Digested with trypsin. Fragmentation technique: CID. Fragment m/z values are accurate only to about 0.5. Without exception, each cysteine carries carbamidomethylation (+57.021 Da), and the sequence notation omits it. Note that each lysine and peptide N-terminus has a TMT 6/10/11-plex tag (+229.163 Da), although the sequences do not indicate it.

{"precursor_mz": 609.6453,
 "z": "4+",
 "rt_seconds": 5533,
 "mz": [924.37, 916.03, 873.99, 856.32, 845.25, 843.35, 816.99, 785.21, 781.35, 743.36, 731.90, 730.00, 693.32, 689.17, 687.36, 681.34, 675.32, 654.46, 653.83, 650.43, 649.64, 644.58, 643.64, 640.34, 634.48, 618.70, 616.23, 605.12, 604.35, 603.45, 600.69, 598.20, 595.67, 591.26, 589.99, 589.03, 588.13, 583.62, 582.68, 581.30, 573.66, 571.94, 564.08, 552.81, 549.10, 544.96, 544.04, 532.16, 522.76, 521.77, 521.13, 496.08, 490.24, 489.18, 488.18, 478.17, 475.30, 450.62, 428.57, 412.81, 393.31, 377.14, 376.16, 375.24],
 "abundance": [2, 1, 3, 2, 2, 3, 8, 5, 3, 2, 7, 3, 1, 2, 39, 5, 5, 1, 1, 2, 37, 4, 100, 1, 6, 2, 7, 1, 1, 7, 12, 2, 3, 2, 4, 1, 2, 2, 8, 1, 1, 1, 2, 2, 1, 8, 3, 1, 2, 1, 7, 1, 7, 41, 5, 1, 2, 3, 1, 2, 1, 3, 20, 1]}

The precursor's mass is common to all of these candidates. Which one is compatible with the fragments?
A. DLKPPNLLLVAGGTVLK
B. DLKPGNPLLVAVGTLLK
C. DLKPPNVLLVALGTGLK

(A)
The b and y ions that match come to 14 for A, 4 for B and 2 for C.

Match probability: 0.99
Peak labels: 376.16: y1 | 377.14: y1 M+1 | 489.18: y2 | 490.24: y2 M+1 | 544.04: y9^2 | 600.69: y10^2 | 816.99: b11^2